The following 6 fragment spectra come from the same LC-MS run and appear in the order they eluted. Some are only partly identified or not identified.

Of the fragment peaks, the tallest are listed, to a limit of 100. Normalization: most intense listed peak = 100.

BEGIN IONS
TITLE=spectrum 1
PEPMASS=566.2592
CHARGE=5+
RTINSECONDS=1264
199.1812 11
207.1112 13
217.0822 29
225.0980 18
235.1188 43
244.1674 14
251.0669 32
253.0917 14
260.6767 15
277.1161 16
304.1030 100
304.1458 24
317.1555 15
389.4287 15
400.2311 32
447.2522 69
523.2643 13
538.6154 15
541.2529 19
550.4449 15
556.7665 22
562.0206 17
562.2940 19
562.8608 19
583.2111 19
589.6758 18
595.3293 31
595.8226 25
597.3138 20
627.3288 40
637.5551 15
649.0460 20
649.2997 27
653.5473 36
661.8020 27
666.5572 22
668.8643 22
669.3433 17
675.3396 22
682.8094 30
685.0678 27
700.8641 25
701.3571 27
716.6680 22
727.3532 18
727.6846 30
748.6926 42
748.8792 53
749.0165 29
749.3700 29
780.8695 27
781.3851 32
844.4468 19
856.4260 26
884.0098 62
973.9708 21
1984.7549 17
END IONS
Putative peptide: TDNDHPHSFSQC[+57.0215]FHLRPQTAQM[+15.9949]R with an M+1 precursor 55%
Neutral mass: 2826.260 Da (M+1 peak)
What each peak is: 627.3288: y10++; 700.8641: y11++; 780.8695: y12++; 748.6926: y18+++; 217.0822: b2+; 583.2111: b5+; 304.1458: y2-H2O+; 595.3293: y10-CH4SO++; 668.8643: y11-CH4SO++; 748.8792: y12-CH4SO++

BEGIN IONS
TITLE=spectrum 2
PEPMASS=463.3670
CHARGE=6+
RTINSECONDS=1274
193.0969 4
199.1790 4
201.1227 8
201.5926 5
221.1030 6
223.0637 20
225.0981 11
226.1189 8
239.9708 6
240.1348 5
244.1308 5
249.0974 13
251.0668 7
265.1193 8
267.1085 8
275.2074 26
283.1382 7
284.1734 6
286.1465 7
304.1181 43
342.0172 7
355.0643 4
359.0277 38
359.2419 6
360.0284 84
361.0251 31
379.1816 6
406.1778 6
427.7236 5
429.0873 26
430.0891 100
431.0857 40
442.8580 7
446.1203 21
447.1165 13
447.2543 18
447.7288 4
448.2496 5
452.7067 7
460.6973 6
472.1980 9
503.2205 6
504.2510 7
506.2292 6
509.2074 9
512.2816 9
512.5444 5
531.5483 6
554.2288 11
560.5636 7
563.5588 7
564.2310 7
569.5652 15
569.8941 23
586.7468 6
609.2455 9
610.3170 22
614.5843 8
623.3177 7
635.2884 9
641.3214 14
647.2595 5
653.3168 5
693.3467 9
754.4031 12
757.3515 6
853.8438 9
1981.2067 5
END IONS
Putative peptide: YEHFDKGDYQDHGNYFM[+15.9949]YGDKK with an M+2 precursor 90%
Modifications: oxidation on M17; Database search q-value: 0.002; Protein: Uncharacterized protein (pdam_00012809, A0A3M6T7Y9); Residues: 175-196; Neutral mass: 2774.158 Da (M+2 peak)
What each peak is: 275.2074: y2+; 447.2543: y4+; 610.3170: y5+; 757.3515: y6+; 379.1816: y6++; 512.5444: b12+++; 531.5483: b13+++; 853.8438: b14++; 569.5652: b14+++; 265.1193: a2+; 569.8941: b14+++ isotope

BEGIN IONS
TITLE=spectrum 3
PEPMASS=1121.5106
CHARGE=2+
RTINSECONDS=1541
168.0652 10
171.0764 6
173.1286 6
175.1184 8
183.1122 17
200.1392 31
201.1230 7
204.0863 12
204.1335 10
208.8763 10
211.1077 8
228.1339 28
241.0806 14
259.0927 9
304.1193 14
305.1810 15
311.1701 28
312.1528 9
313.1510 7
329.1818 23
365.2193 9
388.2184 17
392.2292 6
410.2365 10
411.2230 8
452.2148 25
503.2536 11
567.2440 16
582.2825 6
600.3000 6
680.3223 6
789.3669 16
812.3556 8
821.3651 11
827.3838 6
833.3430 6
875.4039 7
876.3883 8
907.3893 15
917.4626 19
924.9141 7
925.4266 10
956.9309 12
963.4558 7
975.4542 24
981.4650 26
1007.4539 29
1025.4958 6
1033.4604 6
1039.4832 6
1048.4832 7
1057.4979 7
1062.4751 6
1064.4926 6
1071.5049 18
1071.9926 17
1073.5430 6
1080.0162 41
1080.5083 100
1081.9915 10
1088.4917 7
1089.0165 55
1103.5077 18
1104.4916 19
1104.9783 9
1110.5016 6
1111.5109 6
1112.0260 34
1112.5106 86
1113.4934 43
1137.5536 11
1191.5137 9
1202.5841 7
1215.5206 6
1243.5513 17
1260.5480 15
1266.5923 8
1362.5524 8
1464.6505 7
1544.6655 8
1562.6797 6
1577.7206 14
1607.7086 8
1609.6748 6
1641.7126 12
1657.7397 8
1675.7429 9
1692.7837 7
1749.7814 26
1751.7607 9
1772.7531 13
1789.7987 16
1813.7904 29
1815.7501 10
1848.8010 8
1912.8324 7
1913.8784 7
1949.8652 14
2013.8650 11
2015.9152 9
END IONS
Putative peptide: QVTVGDC[+57.0215]NTERPGFLDM[+15.9949]TGK with an M+1 precursor 99%
Modifications: carbamidomethylation on C7 and oxidation on M17; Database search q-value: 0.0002; Protein: ACB domain-containing protein (PMEA_00011354, A0AAU9WT36); Residues: 28-47; Neutral mass: 2241.007 Da (M+1 peak)
What each peak is: 204.1335: y2+; 305.1810: y3+; 452.2148: y4+; 567.2440: y5+; 680.3223: y6+; 827.3838: y7+; 981.4650: y9+; 1137.5536: y10+; 1266.5923: y11+; 1641.7126: y14+; 821.3651: y14++; 1813.7904: y16+; 907.3893: y16++; 1912.8324: y17+; 956.9309: y17++; 2013.8650: y18+; 1007.4539: y18++; 228.1339: b2+; 329.1818: b3+; 600.3000: b6+; 1260.5480: b11+; 1789.7987: b16+; 388.2184: y4-CH4SO+; 917.4626: y9-CH4SO+; 963.4558: y9-H2O+; 1464.6505: y13-NH3+; 1577.7206: y14-CH4SO+; 789.3669: y14-CH4SO++; 812.3556: y14-H2O++; 1749.7814: y16-CH4SO+; 975.4542: y18-CH4SO++; 1048.4832: y19-NH3++; 211.1077: b2-NH3+; 311.1701: b3-H2O+; 312.1528: b3-NH3+; 410.2365: b4-H2O+; 411.2230: b4-NH3+; 582.2825: b6-H2O+; 1243.5513: b11-NH3+; 1544.6655: b14-NH3+; 1657.7397: b15-NH3+; 1772.7531: b16-NH3+; 200.1392: a2+; 1089.0165: precursor-CH4SO++; 1112.0260: precursor-H2O++; 1112.5106: precursor-NH3++; 173.1286: internal-VT-CO; 183.1122: internal-VT-H2O; 201.1230: internal-VT

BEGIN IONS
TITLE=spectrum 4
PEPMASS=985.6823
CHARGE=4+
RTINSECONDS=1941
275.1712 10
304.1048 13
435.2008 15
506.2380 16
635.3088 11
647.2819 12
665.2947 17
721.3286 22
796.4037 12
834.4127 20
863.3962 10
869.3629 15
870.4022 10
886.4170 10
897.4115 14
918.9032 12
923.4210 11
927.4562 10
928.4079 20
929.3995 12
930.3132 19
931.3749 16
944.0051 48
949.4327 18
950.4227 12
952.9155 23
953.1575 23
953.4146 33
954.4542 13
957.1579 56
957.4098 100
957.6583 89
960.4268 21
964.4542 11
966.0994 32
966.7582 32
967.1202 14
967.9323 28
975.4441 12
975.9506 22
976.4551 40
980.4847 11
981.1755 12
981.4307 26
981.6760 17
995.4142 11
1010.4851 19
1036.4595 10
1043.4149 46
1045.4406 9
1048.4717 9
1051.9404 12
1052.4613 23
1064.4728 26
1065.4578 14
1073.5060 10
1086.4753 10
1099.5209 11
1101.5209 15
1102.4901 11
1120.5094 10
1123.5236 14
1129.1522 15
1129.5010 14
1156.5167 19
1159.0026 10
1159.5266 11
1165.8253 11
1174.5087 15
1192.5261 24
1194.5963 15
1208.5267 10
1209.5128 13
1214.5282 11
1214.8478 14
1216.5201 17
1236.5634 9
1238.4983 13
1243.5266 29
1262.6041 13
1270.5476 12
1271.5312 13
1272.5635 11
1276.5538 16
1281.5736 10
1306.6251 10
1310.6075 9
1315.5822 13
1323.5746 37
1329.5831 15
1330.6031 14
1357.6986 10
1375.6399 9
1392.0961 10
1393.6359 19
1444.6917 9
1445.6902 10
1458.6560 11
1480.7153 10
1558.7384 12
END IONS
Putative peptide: IPSEQEDEDIHSQNDVLEC[+57.0215]LEEHQDDLSQAC[+57.0215]QK with an M+1 precursor 99%
Modifications: carbamidomethylation on C19 and carbamidomethylation on C31; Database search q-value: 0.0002; Protein: Golgi apparatus protein 1 (PMEA_00029127, A0AAU9W1I3); Residues: 160-192; Neutral mass: 3938.700 Da (M+1 peak)
What each peak is: 275.1712: y2+; 435.2008: y3+; 506.2380: y4+; 721.3286: y6+; 834.4127: y7+; 949.4327: y8+; 1064.4728: y9+; 1192.5261: y10+; 1329.5831: y11+; 665.2947: y11++; 995.4142: y16++; 1159.0026: y19++; 1323.5746: y22++; 1392.0961: y23++; 966.0994: y24+++; 1214.5282: y30+++; 1243.5266: y31+++; 957.1579: y32++++; 1043.4149: b9+; 1156.5167: b10+; 647.2819: b11++; 869.3629: b15++; 918.9032: b16++; 975.4441: b17++; 1174.5087: y10-H2O+; 1271.5312: y21-NH3++; 981.1755: precursor-NH3++++; 957.4098: y32++++ isotope; 957.6583: y32++++ 2nd isotope; 975.9506: b17++ isotope; 976.4551: b17++ 2nd isotope; 981.4307: precursor-NH3++++ isotope; 981.6760: precursor-NH3++++ 2nd isotope

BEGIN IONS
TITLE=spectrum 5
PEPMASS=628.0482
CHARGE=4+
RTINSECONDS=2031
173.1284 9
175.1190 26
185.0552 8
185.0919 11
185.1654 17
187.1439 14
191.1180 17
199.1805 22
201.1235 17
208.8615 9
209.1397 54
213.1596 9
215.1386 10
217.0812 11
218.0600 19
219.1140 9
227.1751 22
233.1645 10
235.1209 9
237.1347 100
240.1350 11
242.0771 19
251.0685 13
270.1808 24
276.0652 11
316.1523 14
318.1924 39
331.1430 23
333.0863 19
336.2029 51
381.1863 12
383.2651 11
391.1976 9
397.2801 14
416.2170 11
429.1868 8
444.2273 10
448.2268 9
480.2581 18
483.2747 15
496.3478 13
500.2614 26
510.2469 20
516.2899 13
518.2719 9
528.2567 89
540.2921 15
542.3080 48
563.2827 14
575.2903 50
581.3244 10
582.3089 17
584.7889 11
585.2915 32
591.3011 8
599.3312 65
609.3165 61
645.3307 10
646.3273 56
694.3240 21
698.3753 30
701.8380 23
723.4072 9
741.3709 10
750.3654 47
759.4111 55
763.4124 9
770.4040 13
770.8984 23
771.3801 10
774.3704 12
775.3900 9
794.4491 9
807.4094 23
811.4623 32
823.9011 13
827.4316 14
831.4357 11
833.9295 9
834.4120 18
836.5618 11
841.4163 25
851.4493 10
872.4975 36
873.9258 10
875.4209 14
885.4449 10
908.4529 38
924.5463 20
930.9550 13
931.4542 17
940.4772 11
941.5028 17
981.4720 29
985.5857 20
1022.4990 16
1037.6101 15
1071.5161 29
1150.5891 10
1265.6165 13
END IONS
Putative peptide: DC[+57.0215]GLVTDVFPHDKFTEEVQNR with an M+3 precursor 90%
Modifications: carbamidomethylation on C2; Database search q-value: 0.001; Neutral mass: 2508.164 Da (M+3 peak)
What each peak is: 175.1190: y1+; 516.2899: y4+; 645.3307: y5+; 774.3704: y6+; 875.4209: y7+; 1022.4990: y8+; 1150.5891: y9+; 1265.6165: y10+; 701.8380: y11++; 750.3654: y12++; 823.9011: y13++; 930.9550: y15++; 981.4720: y16++; 276.0652: b2+; 333.0863: b3+; 931.4542: y15++ isotope

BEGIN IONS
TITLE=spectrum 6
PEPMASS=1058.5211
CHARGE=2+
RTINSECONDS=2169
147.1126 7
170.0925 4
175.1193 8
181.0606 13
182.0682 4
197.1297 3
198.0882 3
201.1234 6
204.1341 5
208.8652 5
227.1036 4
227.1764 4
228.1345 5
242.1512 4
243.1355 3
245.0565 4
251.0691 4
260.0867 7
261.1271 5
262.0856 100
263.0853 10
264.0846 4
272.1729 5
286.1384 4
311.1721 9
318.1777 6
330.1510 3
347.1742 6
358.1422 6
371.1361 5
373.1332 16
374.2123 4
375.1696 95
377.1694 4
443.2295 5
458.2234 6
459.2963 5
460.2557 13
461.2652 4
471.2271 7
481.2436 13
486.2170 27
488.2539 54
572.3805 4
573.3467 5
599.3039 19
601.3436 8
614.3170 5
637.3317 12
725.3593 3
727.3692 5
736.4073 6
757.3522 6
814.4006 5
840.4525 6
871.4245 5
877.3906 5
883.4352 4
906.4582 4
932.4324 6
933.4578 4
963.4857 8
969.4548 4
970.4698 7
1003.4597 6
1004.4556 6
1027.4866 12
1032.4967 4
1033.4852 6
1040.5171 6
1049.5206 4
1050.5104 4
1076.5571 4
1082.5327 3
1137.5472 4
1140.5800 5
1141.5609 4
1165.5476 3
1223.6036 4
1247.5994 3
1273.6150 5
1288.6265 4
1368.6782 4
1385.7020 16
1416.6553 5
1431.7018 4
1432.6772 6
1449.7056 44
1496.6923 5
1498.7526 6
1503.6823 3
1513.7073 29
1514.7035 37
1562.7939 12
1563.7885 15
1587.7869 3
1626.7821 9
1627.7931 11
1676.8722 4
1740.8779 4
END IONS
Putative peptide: no confident match
Neutral mass: 2115.028 Da

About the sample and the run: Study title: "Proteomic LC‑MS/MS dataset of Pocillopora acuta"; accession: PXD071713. Species sampled: Pocillopora acuta. Recorded for this sample: material: whole larvae (pool of 10); time: planula larva. Proteins were proteolysed with trypsin. For these measurements the instrument was Q Exactive HF and fragmentation was done by HCD.